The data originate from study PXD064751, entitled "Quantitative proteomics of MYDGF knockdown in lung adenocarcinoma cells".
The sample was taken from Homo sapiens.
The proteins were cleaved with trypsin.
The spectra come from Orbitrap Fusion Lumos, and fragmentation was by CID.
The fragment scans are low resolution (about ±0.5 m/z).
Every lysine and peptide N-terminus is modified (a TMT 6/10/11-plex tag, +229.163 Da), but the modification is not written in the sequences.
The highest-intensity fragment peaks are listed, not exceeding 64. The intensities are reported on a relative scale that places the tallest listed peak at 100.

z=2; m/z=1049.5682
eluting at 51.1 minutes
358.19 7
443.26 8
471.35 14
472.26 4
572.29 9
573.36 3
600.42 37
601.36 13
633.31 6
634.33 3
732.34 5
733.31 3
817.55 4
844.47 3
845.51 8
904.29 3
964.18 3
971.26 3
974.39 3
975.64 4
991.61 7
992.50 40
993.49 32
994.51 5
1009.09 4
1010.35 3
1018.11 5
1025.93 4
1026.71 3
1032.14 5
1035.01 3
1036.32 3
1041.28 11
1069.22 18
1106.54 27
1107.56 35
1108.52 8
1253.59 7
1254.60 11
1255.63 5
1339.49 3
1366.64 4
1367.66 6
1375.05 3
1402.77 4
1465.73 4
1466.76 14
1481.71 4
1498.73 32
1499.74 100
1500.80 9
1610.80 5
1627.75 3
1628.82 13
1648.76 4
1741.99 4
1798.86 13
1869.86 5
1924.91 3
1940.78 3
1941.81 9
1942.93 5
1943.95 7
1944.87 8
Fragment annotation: b2+ (358.19) | a3+ (443.26) | b3+ (471.35) | b3+ isotope (472.26) | a4+ (572.29) | b4+ (600.42) | b4+ isotope (601.36) | y6+ (633.31) | y6+ isotope (634.33) | y7+ (732.34) | y7+ isotope (733.31) | b6+ (844.47) | y8+ (845.51) | b7+ (991.61) | y9+ (992.50) | y9+ isotope (993.49) | precursor-NH3++ (1041.28) | b8+ (1106.54) | y10+ (1107.56) | y10+ isotope (1108.52) | b9+ (1253.59) | y11+ (1254.60) | y11+ isotope (1255.63) | b10+ (1366.64) | b11+ (1465.73) | y13-NH3+ (1481.71) | y13+ (1498.73) | y14-NH3+ (1610.80) | y14+ (1627.75)
Best match: AGLEPFFDFIVSINGSR
Confidence: high, 99%
Could also be: none in contention
Modifications: only the fixed ones
Chemical formula: C95[13C]4H149N22[15N]O27
Theoretical neutral mass: 2097.1098 Da
Matched intensity: 55%
Bond coverage: 9 of 16
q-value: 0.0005
Taxon: Homo sapiens
Order taken from the database: A1-G2, P5-F6, S12-R17